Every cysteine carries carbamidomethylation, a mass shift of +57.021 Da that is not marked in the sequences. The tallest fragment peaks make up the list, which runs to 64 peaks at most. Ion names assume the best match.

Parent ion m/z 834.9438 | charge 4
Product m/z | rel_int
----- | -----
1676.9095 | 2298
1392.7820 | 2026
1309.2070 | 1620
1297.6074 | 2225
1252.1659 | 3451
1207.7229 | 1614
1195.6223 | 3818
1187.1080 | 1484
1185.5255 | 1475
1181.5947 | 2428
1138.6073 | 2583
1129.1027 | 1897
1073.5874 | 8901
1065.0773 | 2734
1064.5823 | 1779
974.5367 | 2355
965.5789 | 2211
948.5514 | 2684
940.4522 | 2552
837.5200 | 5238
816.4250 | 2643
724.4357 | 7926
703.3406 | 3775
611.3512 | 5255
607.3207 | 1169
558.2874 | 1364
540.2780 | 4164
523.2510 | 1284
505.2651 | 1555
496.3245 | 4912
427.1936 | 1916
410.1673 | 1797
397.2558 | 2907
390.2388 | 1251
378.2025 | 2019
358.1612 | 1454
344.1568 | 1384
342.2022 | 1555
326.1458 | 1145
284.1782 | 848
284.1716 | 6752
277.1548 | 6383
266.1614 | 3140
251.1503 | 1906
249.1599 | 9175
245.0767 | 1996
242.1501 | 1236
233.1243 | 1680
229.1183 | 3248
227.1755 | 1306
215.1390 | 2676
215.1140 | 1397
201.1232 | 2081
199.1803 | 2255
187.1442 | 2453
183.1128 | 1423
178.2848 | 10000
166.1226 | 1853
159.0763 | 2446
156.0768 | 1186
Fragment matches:
b_2 159.08
internal TL-CO 187.14
internal IL-CO 199.18
internal LD-CO 201.12
internal TL 215.14
internal IL 227.18
internal LD 229.12
y_6³⁺ 242.15
internal DE 245.08
internal LY-CO 249.16
internal LH 251.15
y_2-H2O 266.16
internal LY 277.15
y_2 284.17
b_4-H2O 326.15
internal ILD 342.20
b_4 344.16
internal LDE 358.16
internal TLY 378.20
internal LYI 390.24
y_3 397.26
b_5-H2O 427.19
y_4 496.32
internal YILD 505.27
b_6-H2O 540.28
b_6 558.29
internal PTTGLH 607.32
y_5 611.35
b_7-H2O 703.34
y_6 724.44
b_8-H2O 816.43
y_7 837.52
y_8-NH3 948.55
y_8 965.58
y_17²⁺ 974.54
y_19-H2O²⁺ 1064.58
y_19-NH3²⁺ 1065.08
y_19²⁺ 1073.59
y_20-H2O²⁺ 1129.10
y_21-NH3²⁺ 1187.11
y_21²⁺ 1195.62
y_22²⁺ 1252.17
y_12 1392.78
y_14 1676.91
Putative IDs:
  GTGQTLYILDEPTTGLHFADIQQLLDVLHK	0.99
Modified residues: none
Mass error: +1.8 ppm
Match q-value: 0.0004
Protein: UvrABC system protein A (uvrA, Q8X5U9)
Species: Escherichia coli
Observed mass: 3335.746 Da
Order taken from the database: G1-T2, G3-Q4, T5-L6, Y7-I8, D10-E11, P12-T13, T14-L16, H17-F18, A19-Q22, H29-K30

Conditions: The sample derives from Escherichia coli. Sample details: run type: fraction series; strain: K12; material: affinity pull-down eluate from cell lysate; genotype: SPA-tagged nusG; treatment: anti-FLAG pull-down, bait NusG; extract: sulfo-SDA crosslinked tryptic peptides, peptide size exclusion fraction; fraction: SEC fraction 06. Digestion enzyme: trypsin. The instrument in this experiment was Orbitrap Fusion Lumos.